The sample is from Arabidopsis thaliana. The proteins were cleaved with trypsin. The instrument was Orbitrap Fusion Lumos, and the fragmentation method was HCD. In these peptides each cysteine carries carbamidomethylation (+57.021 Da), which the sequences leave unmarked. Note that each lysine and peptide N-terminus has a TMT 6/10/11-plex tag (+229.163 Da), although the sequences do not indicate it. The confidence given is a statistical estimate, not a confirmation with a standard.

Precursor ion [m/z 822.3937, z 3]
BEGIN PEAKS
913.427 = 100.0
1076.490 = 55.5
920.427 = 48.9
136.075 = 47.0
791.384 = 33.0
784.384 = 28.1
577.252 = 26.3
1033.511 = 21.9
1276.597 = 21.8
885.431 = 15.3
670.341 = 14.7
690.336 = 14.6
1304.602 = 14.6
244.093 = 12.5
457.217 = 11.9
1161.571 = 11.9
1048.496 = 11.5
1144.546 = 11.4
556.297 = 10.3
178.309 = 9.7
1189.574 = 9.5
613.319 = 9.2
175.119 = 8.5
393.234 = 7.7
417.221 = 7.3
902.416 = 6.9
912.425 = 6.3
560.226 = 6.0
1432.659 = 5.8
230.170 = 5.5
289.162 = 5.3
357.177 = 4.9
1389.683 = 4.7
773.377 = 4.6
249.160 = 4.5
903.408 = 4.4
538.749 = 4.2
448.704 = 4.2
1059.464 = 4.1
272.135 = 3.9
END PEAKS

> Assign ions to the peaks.
175.119 is y1 +R; 289.162 is y2 +N; 417.221 is y3 +Q; 577.252 is y4 +C; 690.336 is y5 +L; 791.384 is y6 +T; 920.427 is y7 +E; 1033.511 is y8 +L; 1161.571 is y9 +Q; 1276.597 is y10 +D; 1389.683 is y11 +I; 393.234 is b1 +Y; 556.297 is b2 +Y; 613.319 is b3 +G; 670.341 is b4 +G; 784.384 is b5 +N; 913.427 is b6 +E; 1076.490 is b7 +Y; 1189.574 is b8 +I; 1304.602 is b9 +D; 1432.659 is b10 +Q; 272.135 is y2-NH3; 560.226 is y4-NH3; 773.377 is y6-H2O; 902.416 is y7-H2O; 903.408 is y7-NH3; 1144.546 is y9-NH3; 1059.464 is b7-NH3; 885.431 is a6; 1048.496 is a7; 244.093 is internal NE; 357.177 is internal IDQ; 136.075 is immonium Y; 230.170 is whole tag

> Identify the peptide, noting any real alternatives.
  YYGGNEYIDQLETLCQNR: near certain, 99%

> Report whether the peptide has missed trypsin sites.
Missed cleavages: none.

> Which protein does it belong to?
Serine hydroxymethyltransferase 3, chloroplastic (SHM3, Q94JQ3), residues 139 to 156 (shared; other genes: 2).

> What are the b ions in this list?
b1, b2, b3, b4, b5, b6, b7, b8, b9 and b10.